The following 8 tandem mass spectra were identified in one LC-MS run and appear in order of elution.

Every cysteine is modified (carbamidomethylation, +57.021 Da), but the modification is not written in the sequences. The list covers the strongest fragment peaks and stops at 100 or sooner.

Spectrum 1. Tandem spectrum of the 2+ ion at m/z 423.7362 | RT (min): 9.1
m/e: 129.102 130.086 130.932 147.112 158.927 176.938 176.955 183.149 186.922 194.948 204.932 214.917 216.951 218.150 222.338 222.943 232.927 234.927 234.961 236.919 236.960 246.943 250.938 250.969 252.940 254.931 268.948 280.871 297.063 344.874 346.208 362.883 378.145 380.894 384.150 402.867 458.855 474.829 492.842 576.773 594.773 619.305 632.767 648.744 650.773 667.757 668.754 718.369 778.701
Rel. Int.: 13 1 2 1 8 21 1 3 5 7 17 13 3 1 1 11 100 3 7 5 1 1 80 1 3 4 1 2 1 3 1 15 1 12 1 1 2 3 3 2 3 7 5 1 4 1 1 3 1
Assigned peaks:
* 147.11 = y1
* 218.15 = y2
* 346.21 = y4
* 619.31 = y7
* 718.37 = y8
* 129.10 = y1-18
* 130.09 = y1-17
Sequence: KVSADGAAK
Confidence: fairly high
Calculated monoisotopic mass: 845.4607 Da; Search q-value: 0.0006; Protein match: Non-histone chromosomal protein HMG-14 (Hmgn1, P18608); Taxon: Mus musculus; Precursor neutral mass: 845.458 Da

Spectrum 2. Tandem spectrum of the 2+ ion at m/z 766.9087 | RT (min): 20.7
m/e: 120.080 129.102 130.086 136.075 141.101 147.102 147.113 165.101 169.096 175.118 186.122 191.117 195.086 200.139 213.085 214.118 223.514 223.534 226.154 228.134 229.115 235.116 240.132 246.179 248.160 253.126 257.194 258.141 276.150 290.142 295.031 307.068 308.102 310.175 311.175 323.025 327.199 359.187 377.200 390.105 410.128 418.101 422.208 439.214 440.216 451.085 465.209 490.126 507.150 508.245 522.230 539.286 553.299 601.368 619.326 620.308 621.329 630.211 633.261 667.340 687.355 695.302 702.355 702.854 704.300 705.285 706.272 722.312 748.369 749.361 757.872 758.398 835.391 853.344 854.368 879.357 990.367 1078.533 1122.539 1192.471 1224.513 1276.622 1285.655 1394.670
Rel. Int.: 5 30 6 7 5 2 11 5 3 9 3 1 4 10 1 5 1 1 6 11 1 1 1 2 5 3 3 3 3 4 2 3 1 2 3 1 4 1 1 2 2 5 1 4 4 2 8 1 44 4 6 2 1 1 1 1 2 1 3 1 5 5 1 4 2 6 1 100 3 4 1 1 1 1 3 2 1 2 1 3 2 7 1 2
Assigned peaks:
* 147.11 = y1
* 248.16 = y2
* 377.20 = y3
* 619.33 = y5
* 835.39 = y7
* 1122.54 = y10
* 1276.62 = y12
* 702.85 = y13(2+)
* 257.19 = b2
* 1285.66 = b12
* 129.10 = y1-18
* 130.09 = y1-17
* 359.19 = y3-18
* 758.40 = prec-17(2+)
Sequence: KKGPSTVTDLEETK
Confidence: fairly high
Calculated monoisotopic mass: 1531.8094 Da; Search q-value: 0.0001; Protein match: AP-2 complex subunit alpha-2 (Ap2a2, P17427); Taxon: Mus musculus; Precursor neutral mass: 1531.803 Da

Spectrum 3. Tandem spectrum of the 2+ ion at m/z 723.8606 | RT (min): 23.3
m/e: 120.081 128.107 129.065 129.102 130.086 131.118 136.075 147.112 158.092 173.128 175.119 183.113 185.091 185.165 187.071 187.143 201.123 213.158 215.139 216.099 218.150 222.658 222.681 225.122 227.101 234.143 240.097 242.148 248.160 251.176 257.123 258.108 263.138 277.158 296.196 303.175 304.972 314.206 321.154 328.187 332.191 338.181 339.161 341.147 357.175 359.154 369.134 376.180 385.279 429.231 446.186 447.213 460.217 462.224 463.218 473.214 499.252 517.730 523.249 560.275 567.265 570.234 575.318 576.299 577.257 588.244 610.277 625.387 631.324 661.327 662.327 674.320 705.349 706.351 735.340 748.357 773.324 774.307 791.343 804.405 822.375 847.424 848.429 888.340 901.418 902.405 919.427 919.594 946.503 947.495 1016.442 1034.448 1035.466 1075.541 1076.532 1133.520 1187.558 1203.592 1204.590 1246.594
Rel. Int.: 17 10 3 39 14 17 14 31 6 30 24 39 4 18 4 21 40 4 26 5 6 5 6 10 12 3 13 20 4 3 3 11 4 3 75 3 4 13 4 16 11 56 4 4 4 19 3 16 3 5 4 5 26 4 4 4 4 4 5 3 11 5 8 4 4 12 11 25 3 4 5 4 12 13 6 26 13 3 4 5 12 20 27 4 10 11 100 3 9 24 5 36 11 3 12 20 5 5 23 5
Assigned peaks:
* 147.11 = y1
* 218.15 = y2
* 332.19 = y3
* 447.21 = y4
* 575.32 = y5
* 735.34 = y6
* 822.38 = y7
* 919.43 = y8
* 460.22 = y8(2+)
* 1034.45 = y9
* 517.73 = y9(2+)
* 1133.52 = y10
* 567.27 = y10(2+)
* 1246.59 = y11
* 201.12 = b2
* 314.21 = b3
* 129.10 = y1-18
* 130.09 = y1-17
* 901.42 = y8-18
* 902.41 = y8-17
* 1016.44 = y9-18
* 183.11 = b2-18
* 296.20 = b3-18
* 173.13 = a2
* 185.09 = internal PS
* 185.17 = internal LV-28
* 187.14 = internal TL-28
* 213.16 = internal LV
* 215.14 = internal TL
* 328.19 = internal LVD
* 429.23 = internal TLVD
* 473.21 = internal PSCK
* 588.24 = internal PSCKD
Sequence: VTLVDPSCKDNAK
Confidence: high
Calculated monoisotopic mass: 1445.7184 Da; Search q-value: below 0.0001; Protein match: Melanoma-associated antigen B4 (Mageb4, A2A9R3); Taxon: Mus musculus; Precursor neutral mass: 1445.707 Da

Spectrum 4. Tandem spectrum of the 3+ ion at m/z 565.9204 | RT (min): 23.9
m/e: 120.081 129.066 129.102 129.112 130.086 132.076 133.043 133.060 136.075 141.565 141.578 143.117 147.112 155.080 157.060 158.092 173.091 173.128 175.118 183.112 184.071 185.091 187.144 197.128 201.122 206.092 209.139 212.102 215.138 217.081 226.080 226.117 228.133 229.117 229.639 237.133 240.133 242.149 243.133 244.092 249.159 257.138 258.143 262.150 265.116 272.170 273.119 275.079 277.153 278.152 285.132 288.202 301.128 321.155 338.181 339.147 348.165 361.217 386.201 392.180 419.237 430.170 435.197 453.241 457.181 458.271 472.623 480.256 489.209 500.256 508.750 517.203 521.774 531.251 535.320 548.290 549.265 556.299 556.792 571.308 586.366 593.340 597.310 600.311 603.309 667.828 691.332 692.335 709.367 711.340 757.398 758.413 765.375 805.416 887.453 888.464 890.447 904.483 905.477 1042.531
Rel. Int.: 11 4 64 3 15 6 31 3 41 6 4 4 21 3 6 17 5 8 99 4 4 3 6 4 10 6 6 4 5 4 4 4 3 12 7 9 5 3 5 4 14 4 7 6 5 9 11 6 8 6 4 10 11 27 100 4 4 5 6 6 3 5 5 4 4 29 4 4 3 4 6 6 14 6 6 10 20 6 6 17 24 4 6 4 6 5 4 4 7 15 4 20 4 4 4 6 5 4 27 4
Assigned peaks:
* 175.12 = y1
* 262.15 = y2
* 361.22 = y3
* 458.27 = y4
* 229.64 = y4(2+)
* 586.37 = y5
* 758.41 = y7
* 905.48 = y8
* 453.24 = y8(2+)
* 1042.53 = y9
* 521.77 = y9(2+)
* 603.31 = y10(2+)
* 667.83 = y11(2+)
* 711.34 = y12(2+)
* 275.08 = b3
* 158.09 = y1-17
* 888.46 = y8-17
* 430.17 = internal EYH
* 457.18 = internal HFGD
* 517.20 = internal SEYH
* 120.08 = imm. F
* 129.11 = imm. R
* 133.04 = imm. C(cam)
* 136.08 = imm. Y
Sequence: GGCSEYHFGDKPVSR
Confidence: high
Calculated monoisotopic mass: 1694.7471 Da; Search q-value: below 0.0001; Protein match: Structural maintenance of chromosomes protein 1B (Smc1b, Q920F6); Taxon: Mus musculus; Precursor neutral mass: 1694.739 Da

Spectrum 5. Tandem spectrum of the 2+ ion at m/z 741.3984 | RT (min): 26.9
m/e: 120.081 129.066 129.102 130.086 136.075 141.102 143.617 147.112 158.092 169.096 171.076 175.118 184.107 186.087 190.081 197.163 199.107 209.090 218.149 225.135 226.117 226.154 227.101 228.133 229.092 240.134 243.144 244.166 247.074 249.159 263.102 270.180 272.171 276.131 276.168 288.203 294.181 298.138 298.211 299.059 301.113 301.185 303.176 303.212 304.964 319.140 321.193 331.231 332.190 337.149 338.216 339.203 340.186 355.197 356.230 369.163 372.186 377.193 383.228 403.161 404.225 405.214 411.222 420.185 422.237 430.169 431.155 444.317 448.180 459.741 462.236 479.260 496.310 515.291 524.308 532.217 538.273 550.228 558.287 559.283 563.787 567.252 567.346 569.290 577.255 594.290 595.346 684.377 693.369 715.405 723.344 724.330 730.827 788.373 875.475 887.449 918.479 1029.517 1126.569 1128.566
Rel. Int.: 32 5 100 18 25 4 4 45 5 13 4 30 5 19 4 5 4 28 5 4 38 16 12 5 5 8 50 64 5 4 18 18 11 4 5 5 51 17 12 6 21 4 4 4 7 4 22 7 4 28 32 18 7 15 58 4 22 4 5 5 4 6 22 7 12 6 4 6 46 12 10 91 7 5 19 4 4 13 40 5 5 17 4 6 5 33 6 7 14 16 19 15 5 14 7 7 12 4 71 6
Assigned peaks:
* 147.11 = y1
* 332.19 = y3
* 558.29 = y5
* 788.37 = y7
* 887.45 = y8
* 1029.52 = y10
* 1126.57 = y11
* 563.79 = y11(2+)
* 684.38 = y13(2+)
* 243.14 = b2
* 356.23 = b3
* 595.35 = b6
* 129.10 = y1-18
* 130.09 = y1-17
* 225.14 = b2-18
* 226.12 = b2-17
* 338.22 = b3-18
* 339.20 = b3-17
* 240.13 = internal PAA
* 298.14 = internal PEA
* 569.29 = internal PAAVTE
Sequence: NKLPAAVTEPEANK
Confidence: high
Calculated monoisotopic mass: 1480.7886 Da; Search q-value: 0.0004; Protein match: Katanin p60 ATPase-containing subunit A1 (Katna1, Q9WV86); Taxon: Mus musculus; Precursor neutral mass: 1480.782 Da

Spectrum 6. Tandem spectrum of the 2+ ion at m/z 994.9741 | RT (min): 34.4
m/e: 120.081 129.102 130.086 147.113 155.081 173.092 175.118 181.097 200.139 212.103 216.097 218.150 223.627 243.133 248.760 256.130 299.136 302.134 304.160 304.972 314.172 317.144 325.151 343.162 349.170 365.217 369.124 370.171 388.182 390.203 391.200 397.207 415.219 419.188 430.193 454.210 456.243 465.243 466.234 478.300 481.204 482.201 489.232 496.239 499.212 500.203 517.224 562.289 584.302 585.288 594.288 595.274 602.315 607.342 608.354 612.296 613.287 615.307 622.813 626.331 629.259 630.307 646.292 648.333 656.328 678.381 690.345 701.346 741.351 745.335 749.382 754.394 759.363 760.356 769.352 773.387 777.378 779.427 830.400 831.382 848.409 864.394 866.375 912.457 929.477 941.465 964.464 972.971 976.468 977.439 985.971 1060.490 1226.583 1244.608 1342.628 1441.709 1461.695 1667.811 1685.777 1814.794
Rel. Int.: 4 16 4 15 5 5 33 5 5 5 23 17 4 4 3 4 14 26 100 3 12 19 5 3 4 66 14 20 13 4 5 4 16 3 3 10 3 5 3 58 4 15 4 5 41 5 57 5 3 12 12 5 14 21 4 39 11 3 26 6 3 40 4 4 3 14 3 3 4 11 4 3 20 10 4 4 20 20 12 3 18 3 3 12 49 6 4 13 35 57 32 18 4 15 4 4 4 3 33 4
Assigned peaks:
* 175.12 = y1
* 304.16 = y2
* 419.19 = y3
* 929.48 = y8
* 1244.61 = y11
* 622.81 = y11(2+)
* 773.39 = y14(2+)
* 155.08 = b2
* 256.13 = b3
* 343.16 = b4
* 630.31 = b7
* 745.34 = b8
* 1060.49 = b11
* 1685.78 = b17
* 754.39 = y6-17
* 912.46 = y8-17
* 1342.63 = y12-17
* 1441.71 = y13-17
* 325.15 = b4-18
* 612.30 = b7-18
* 777.38 = b16-17(2+)
* 602.32 = a7
* 985.97 = prec-18(2+)
* 302.13 = internal SVD
* 415.22 = internal VDSI
Sequence: GPTSTSVDSIDGTPVRDER
Confidence: high
Calculated monoisotopic mass: 1987.9447 Da; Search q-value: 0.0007; Protein match: Regulation of nuclear pre-mRNA domain-containing protein 2 (Rprd2, Q6NXI6); Taxon: Mus musculus; Precursor neutral mass: 1987.934 Da

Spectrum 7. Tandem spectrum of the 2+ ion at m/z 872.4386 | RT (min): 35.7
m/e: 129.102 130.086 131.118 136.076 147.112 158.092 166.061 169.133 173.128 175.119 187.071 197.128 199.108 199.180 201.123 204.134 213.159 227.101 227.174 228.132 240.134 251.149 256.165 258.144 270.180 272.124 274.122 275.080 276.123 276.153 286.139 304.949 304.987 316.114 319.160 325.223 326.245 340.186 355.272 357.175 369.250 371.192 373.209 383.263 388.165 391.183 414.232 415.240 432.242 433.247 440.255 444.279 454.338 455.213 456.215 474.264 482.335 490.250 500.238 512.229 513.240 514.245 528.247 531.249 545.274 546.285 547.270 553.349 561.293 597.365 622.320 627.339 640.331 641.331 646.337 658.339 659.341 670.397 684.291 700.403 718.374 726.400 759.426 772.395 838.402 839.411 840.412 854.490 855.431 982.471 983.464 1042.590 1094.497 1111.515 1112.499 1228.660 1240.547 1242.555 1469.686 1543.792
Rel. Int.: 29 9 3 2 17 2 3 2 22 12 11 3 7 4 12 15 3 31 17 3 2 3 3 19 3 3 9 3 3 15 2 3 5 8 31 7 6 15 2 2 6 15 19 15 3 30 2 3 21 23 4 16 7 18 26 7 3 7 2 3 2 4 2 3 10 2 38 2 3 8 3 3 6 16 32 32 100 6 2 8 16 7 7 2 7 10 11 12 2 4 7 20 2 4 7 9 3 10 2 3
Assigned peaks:
* 147.11 = y1
* 276.15 = y2
* 373.21 = y3
* 474.26 = y4
* 718.37 = y6
* 1042.59 = y9
* 1228.66 = y11
* 1543.79 = y14
* 772.40 = y14(2+)
* 201.12 = b2
* 258.14 = b3
* 129.10 = y1-18
* 130.09 = y1-17
* 240.13 = b3-18
* 684.29 = b7-18
* 173.13 = a2
Sequence: TVGEEGEPVKPFTPEK
Confidence: high
Calculated monoisotopic mass: 1742.8727 Da; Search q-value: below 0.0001; Protein match: HSPB1-associated protein 1 (Hspbap1, Q8BK58); Taxon: Mus musculus; Precursor neutral mass: 1742.863 Da

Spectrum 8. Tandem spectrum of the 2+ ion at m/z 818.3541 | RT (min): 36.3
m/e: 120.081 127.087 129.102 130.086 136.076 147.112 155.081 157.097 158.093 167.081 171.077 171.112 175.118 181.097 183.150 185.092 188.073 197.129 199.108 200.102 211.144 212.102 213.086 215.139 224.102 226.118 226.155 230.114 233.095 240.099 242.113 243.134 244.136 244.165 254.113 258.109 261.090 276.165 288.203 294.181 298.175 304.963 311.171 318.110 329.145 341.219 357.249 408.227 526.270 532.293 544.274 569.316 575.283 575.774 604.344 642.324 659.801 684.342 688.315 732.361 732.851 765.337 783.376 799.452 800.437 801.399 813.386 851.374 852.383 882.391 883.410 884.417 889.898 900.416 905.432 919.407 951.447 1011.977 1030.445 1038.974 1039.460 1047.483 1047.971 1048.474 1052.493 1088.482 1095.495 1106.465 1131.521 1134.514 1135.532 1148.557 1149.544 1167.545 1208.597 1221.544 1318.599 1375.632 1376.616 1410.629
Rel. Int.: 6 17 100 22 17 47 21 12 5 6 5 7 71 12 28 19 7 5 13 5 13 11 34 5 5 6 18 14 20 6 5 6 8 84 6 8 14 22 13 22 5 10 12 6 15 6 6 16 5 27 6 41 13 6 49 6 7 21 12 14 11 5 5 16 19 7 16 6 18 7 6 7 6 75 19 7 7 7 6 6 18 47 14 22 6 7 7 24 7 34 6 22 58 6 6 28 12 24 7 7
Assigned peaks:
* 175.12 = y1
* 288.20 = y2
* 569.32 = y5
* 684.34 = y6
* 813.39 = y7
* 900.42 = y8
* 1047.48 = y9
* 1134.51 = y10
* 1221.54 = y11
* 1318.60 = y12
* 659.80 = y12(2+)
* 1375.63 = y13
* 688.32 = y13(2+)
* 261.09 = b2
* 318.11 = b3
* 158.09 = y1-17
* 233.10 = a2
* 224.10 = internal GPS-18
* 242.11 = internal GPS
* 329.15 = internal GPSS
* 120.08 = imm. F
Sequence: MEGPSSFSEDGSHIR
Confidence: high
Calculated monoisotopic mass: 1634.6995 Da; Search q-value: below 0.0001; Protein match: Ubiquitin carboxyl-terminal hydrolase 34 (Usp34, Q6ZQ93); Taxon: Mus musculus; Precursor neutral mass: 1634.694 Da

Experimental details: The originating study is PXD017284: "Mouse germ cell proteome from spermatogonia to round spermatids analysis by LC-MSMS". Organism: Mus musculus. The sample: material: male germ cells; fraction: fraction 1. Digestion of the proteins employed trypsin. The instrument was Q Exactive HF, and the fragmentation method was HCD.